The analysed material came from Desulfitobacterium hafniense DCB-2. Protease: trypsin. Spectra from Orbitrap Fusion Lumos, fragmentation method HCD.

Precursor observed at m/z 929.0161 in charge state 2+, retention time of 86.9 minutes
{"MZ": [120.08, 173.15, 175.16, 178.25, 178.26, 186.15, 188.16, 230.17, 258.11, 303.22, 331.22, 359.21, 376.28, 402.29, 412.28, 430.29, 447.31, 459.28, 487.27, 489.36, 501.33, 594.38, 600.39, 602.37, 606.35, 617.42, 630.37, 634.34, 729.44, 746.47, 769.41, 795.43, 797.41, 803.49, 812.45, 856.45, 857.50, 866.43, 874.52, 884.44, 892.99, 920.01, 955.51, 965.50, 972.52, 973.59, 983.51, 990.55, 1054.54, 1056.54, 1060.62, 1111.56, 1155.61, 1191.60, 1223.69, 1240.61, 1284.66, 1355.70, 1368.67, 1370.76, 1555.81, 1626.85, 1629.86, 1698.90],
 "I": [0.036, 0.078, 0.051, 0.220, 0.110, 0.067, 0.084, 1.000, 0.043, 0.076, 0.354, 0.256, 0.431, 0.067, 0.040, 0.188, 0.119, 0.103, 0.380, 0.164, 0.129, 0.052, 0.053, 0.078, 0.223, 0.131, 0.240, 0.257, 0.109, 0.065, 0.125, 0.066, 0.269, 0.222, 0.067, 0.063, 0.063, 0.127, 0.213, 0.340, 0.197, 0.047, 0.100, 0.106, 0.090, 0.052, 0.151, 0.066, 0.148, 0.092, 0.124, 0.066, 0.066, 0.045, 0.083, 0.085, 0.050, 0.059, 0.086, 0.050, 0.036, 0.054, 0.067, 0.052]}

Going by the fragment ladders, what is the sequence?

Precursor at m/z 929.0161 and 2+, hence neutral mass 1856.018 Da.

y series (read from the C-terminus; start 19.018, water plus a proton):
y1 376.28: +357.26 = K(+229.16)
y2 489.36: +113.08 = L/I
y3 617.42: +128.06 = Q
y4 746.47: +129.05 = E
y5 803.49: +57.02 = G
y6 874.52: +71.03 = A
y7 973.59: +99.07 = V
y8 1060.62: +87.03 = S
y9 1223.69: +163.07 = Y
y10 1370.76: +147.07 = F
From the last y ion to the whole peptide (MH+): 486.26 = a gap (could be A + W, or C(+57.02) + P, or E + Q, after taking off the terminal +229.16, in either order)

For the b series, read from the N-terminus and start from a proton (1.007):
b1 359.21: +358.20 = E with the terminal +229.16
b2 487.27: +128.06 = Q
b3 634.34: +147.07 = F
b4 797.41: +163.07 = Y
b5 884.44: +87.03 = S
b6 983.51: +99.07 = V
b7 1054.54: +71.03 = A
b8 1111.56: +57.02 = G
b9 1240.61: +129.05 = E
b10 1368.67: +128.06 = Q
From the last b ion to the whole peptide (MH+ - H2O): 470.34 = a gap (could be K(+229.16) + L/I, in either order)

The peptide matched here is (tmt)-EQFYSVAGEQLK(tmt); its mass is calculated as 1856.009 Da. The steps do not tell L from I, so the letters chosen there are not shown by the ladders.

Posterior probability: 0.99
Fragment ions: tag ion 230.17; y1+ 376.28; b2+ 487.27; a1+ 331.22; b5+ 884.44; b4+ 797.41; b3+ 634.34; b1+ 359.21; a3+ 606.35; y5+ 803.49; y6+ 874.52; y2+ 489.36; b6+ 983.51; b7+ 1054.54; y3+ 617.42; b5-H2O+ 866.43; a4+ 769.41; y8+ 1060.62; y4-NH3+ 729.44; b6-H2O+ 965.50; a2+ 459.28; a6+ 955.51; b10+ 1368.67; b9+ 1240.61; y9+ 1223.69; b8+ 1111.56; y4+ 746.47; a5+ 856.45; y6-NH3+ 857.50; y3-NH3+ 600.39; y7+ 973.59; y10+ 1370.76; parent-H2O++ 920.01; internal EQ 258.11; Imm-F 120.08